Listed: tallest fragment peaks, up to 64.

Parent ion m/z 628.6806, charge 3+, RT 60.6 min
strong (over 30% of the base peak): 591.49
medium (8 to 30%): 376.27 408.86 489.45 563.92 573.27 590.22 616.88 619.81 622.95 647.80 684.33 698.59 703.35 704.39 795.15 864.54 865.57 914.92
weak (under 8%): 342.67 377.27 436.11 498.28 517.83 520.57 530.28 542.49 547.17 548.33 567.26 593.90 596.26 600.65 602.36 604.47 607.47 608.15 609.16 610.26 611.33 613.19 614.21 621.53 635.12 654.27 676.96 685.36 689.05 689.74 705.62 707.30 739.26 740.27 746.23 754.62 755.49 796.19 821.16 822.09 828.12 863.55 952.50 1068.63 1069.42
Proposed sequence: (tmt)-ERWDSYDLTIK(tmt)
ID confidence: confident, 98%
Other contenders: none in contention
Elemental formula: C80[13C]8H136N18[15N]2O25; Intensity explained: 54%; Cleavages seen: 5 of 10; Organism: Mus musculus; Observed mass: 1883.020 Da; Residues the ladder does not order: E1-D4, S5-D7
Interpreted peaks: y1 = 376.27 | y1 13C = 377.27 | b4(2+) = 408.86 | y2 = 489.45 | b2-17 = 498.28 | y3-17 = 573.27 | y3 = 590.22 | b7(2+) = 591.49 | precursor-18(3+) = 622.95 | b8(2+) = 647.80 | b3-17 = 684.33 | b9(2+) = 698.59 | y4 = 703.35 | y4 13C = 704.39 | y7 = 1068.63

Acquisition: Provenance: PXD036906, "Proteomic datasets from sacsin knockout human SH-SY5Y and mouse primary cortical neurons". Biological source: Mus musculus. The digesting enzyme was trypsin. Fragmentation by CID. The fragment scans are low resolution (about ±0.5 m/z).